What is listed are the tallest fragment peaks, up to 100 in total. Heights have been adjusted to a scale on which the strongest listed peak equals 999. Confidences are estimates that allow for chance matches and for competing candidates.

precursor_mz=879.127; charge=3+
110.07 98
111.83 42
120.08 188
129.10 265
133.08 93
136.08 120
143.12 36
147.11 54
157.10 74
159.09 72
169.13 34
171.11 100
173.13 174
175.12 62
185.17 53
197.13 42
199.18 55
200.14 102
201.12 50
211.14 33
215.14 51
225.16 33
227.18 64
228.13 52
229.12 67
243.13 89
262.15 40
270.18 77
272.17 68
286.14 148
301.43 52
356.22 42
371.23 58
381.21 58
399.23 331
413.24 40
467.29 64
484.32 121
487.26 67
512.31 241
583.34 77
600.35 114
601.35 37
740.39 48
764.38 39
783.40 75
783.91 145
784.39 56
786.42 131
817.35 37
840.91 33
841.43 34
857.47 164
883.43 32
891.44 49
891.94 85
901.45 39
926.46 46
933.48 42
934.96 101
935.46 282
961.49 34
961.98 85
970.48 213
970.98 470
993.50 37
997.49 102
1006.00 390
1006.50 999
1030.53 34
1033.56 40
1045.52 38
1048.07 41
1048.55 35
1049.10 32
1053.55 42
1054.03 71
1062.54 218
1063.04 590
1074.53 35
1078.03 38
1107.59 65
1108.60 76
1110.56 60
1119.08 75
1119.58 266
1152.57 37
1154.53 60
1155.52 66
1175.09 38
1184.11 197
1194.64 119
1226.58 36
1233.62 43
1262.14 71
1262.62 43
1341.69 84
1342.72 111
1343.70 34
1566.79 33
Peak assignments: 970.98 [y17++ iso1], 1006.00 [y18++], 399.23 [b4], 512.31 [b5], 1062.54 [y19++], 970.48 [y17++], 120.08 [imm F], 857.47 [y7], 286.14 [int(GVE)], 786.42 [y6], 1194.64 [y10], 600.35 [y5], 997.49 [y18-NH3++], 934.96 [y16++], 171.11 [b2], 110.07 [imm H], 891.94 [y15++ iso1], 961.98 [y17-NH3++], 1341.69 [y11], 270.18 [b3], 1108.60 [y9 iso1], 783.40 [y13++], 1119.08 [y20++], 159.09 [imm W], 1054.03 [y19-NH3++], 272.17 [y2], 487.26 [y4], 1107.59 [y9], 175.12 [y1], 1110.56 [y20-NH3++], 381.21 [b4-H2O], 371.23 [a4], 891.44 [y15++], 926.46 [y16-NH3++], 356.22 [int(ELI)], 1053.55 [y19-H2O++], 1175.09 [y21-NH3++], 143.12 [a2], 840.91 [y14++]
Match: IGVELIAASTDSHFSHLAWINTPR (prob. 99%)
PTMs: none
Chemical formula: C119H183N33O35
Calculated mass: 2634.3554 Da
Matched intensity: 44%
Cleavages seen: 19 of 23
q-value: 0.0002
Protein match: Peroxiredoxin-1 (prdx2, Q6DGJ6)
Location: 68-91
Taxon: Danio rerio
Observed mass: 2634.359 Da
Order not fixed by the main ion series: I1-G2, S12-H13, H16-L17, N21-T22

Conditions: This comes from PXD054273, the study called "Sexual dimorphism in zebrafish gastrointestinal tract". Organism of origin: Danio rerio. Sample conditions: material: gastrointestinal tract. Digested with trypsin. Acquisition details: instrument Q Exactive HF, fragmentation HCD.